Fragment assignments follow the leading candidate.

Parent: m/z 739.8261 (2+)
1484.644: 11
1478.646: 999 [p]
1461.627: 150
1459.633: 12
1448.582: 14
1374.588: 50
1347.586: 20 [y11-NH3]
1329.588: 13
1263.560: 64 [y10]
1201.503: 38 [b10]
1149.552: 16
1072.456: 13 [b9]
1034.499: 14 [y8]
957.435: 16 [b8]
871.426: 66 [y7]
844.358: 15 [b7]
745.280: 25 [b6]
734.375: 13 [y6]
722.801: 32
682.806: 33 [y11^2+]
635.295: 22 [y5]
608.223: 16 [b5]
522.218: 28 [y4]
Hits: {"NTDNYHVIDEMK": "very high, 99%"}
PTMs: none
Molecular formula: C62H95N17O23S
Precursor mass error: -8.9 ppm
Explained intensity: 82%
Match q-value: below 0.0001
Neutral mass: 1477.638 Da

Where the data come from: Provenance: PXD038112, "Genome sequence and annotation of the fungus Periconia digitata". The sample originates from Periconia digitata. Sample conditions: strain: Y3 (CNCM I-4278); material: mycelium. The peptides result from digestion with trypsin. Recorded on timsTOF Pro.